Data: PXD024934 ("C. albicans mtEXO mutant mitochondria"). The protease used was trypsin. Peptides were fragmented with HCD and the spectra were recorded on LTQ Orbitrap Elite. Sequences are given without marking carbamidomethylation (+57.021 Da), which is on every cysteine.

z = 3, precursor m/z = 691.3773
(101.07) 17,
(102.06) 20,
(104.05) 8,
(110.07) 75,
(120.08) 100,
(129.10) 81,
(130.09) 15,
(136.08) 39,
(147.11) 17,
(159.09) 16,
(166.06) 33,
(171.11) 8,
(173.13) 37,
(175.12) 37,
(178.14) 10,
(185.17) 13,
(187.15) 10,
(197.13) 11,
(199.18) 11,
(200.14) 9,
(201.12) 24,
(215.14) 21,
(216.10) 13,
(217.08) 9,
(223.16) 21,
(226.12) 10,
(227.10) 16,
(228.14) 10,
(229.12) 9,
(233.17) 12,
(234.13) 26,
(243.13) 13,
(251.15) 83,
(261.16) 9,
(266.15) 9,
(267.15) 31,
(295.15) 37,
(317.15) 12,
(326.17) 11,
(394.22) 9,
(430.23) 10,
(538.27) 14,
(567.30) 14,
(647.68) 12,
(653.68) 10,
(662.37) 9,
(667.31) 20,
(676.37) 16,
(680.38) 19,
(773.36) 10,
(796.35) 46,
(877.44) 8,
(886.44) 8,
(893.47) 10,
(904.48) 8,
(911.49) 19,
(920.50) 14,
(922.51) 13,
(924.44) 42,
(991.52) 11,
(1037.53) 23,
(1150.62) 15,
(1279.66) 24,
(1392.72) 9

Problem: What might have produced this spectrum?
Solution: LHTTNLIELLKEEFSER
Chance of being right: 99%

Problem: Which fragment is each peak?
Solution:
  175.12 y1 +R
  538.27 y4 +FSE
  667.31 y5 +E
  796.35 y6 +E
  924.44 y7 +K
  1037.53 y8 +L
  1150.62 y9 +L
  1279.66 y10 +E
  911.49 y15²⁺
  653.68 y16³⁺ +H
  251.15 b2 +LH
  567.30 b5 +TTN
  680.38 b6 +L
  922.51 b8 +IE
  662.37 b6-H2O
  223.16 a2
  200.14 int NL-CO
  215.14 int IE-CO
  216.10 int TN
  217.08 int SE
  228.14 int NL
  243.13 int IE
  317.15 int TTN
  430.23 int TTNL
  102.06 E immonium
  110.07 H immonium
  120.08 F immonium